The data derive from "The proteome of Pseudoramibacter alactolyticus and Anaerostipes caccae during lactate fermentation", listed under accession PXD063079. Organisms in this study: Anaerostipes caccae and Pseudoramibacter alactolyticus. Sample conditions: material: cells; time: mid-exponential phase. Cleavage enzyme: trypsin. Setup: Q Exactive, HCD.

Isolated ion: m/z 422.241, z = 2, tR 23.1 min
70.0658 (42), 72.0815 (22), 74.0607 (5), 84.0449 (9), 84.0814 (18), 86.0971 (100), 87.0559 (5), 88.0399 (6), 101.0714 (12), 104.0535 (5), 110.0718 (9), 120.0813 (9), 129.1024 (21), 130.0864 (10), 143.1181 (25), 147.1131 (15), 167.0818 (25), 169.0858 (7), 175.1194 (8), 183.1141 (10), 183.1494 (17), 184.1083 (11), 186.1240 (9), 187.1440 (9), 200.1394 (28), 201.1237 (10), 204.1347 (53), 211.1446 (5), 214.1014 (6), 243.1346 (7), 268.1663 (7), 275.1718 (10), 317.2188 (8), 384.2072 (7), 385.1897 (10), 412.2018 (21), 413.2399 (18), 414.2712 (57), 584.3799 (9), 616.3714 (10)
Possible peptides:
- QMGIPIGK (confidence 90%)
Modified residues: none; Elemental formula: C37H66N10O10S; Calculated mass: 842.4684 Da; Bonds covered: 5 of 7; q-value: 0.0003; Taxon: Anaerostipes caccae
Fragment ions:
- y1, 147.11
- y2, 204.13
- y3, 317.22
- y4, 414.27
- y6, 584.38
- y1-H2O, 129.10
- y1-NH3, 130.09
- y2-H2O, 186.12
- b4-H2O, 412.20
- a1, 101.07
- p-H2O 2+, 413.24
- internal-IP-CO, 183.15
- internal-IP, 211.14
- internal-GIP, 268.17
- imm P, 70.07
- imm Q-NH3, 84.04
- imm K-NH3, 84.08
- imm L/I, 86.10
- imm M, 104.05